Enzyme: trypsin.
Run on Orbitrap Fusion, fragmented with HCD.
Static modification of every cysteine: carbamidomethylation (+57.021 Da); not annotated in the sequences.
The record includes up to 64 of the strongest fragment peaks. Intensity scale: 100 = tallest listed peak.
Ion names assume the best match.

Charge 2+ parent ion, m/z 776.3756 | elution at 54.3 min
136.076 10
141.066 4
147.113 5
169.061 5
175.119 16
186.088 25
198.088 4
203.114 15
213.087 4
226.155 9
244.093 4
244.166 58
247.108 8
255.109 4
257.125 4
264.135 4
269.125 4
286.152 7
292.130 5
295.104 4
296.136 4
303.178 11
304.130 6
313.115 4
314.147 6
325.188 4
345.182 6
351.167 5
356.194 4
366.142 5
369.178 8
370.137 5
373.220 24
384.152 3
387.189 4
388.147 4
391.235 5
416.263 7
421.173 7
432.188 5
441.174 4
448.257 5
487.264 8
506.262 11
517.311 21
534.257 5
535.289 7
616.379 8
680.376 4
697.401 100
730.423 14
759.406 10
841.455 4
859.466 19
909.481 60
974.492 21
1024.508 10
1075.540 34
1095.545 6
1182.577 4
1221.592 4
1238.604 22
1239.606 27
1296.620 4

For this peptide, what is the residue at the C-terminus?
R = arginine.

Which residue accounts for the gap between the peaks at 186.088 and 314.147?
Observed 128.059, residue mass 128.059, matched to glutamine (Q).

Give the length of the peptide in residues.
Residue count: 14.

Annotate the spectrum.
175.119 y1 +R
303.178 y2 +Q
416.263 y3 +I
517.311 y4 +T
616.379 y5 +V
730.423 y6 +N
859.466 y7 +E
974.492 y8 +D
1075.540 y9 +T
1238.604 y10 +Y
186.088 b3 +GAG
314.147 b4 +Q
286.152 y2-17
841.455 y7-18
296.136 b4-18
257.125 internal AGQ
136.076 imm. Y

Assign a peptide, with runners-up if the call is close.
* GAGQYTDENVTIQR [99%]
Probable co-eluting peptide: GAEGGSADPDPLNPTR, charge 2, m/z 777.36; its peaks: y3 373.220, y4 487.264, y6 697.401, y8 909.481, y9 1024.508, y10 1095.545, y11 1182.577, y12 1239.606, y13 1296.620